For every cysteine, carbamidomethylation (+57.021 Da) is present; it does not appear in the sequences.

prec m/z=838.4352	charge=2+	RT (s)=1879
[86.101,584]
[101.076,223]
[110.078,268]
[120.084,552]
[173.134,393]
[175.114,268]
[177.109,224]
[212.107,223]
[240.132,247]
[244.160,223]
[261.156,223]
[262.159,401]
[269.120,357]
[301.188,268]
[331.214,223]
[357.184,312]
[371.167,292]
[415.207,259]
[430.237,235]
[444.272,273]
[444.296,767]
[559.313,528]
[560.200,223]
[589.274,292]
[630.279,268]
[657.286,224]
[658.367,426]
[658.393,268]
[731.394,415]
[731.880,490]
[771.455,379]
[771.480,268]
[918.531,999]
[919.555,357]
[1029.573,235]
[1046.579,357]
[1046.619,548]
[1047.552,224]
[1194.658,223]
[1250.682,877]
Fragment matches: Imm-F = 120.084, y3 = 331.214, y4 = 444.296, y5 = 559.313, b6 = 630.279, y6 = 658.393, y13++ = 731.394, y7 = 771.480, y8 = 918.531, y9-NH3 = 1029.573, y9 = 1046.619, y11 = 1250.682
Top candidate: VDPNGFQFLVDLGVR (confident)
Modified residues: none; Elemental formula: C77H118N20O22; Precursor mass error: -10.2 ppm; Matched intensity: 41%; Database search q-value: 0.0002; Precursor neutral mass: 1674.856 Da

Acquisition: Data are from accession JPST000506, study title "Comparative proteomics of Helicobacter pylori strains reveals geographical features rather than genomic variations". Conditions of this sample: organism: Helicobacter pylori. Protease for the digest: trypsin.